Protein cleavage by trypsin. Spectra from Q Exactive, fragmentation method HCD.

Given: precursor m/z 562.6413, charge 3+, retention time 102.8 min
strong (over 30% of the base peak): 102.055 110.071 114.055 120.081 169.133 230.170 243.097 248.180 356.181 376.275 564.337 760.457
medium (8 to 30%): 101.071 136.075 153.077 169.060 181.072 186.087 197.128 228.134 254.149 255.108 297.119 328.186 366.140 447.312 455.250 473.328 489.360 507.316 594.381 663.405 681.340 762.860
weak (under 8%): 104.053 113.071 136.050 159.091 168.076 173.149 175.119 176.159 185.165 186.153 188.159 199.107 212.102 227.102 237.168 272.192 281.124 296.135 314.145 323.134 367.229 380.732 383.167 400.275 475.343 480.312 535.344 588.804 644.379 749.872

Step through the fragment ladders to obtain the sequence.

The neutral mass of the precursor (m/z 562.6413, 3+) is 1684.902 Da.

Start at 19.018 (water plus a proton) and follow the y series from the C-terminus:
y1 376.275: +357.257 = K(+229.16)
y2 507.316: +131.041 = M
y3 564.337: +57.021 = G
y4 663.405: +99.068 = V
y5 760.457: +97.052 = P
Subtracting the last y ion from MH+: 925.45 = an unresolved gap

Starting from a proton (1.007), the b series reads from the N-terminus:
b1 114.055: +113.048 = A with the terminal +42.01
b2 243.097: +129.042 = E
b3 356.181: +113.084 = L/I
b4 455.250: +99.069 = V

The complement of y 760.457 lies 471.21 from b 455.250: an unresolved gap

What the steps support is [Acetyl]-AELV<gap 471.21>PVGMK[TMT6plex]; they leave the rest open. Each L may be isoleucine.

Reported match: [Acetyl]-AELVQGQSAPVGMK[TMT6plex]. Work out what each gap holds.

471.21 Da is QGQSA, whose residues add up to 471.208.
Whole peptide: calculated 1684.902 Da, measured 1684.902.

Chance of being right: 99%
Fragment matches: 101.071: Q immonium | 102.055: E immonium | 104.053: M immonium | 114.055: b1 | 230.170: cleaved tag | 243.097: b2 | 254.149: internal PVG | 314.145: internal QGQ | 328.186: a3 | 356.181: b3 | 376.275: y1 | 380.732: y5(2+) | 455.250: b4 | 507.316: y2 | 564.337: y3 | 663.405: y4 | 760.457: y5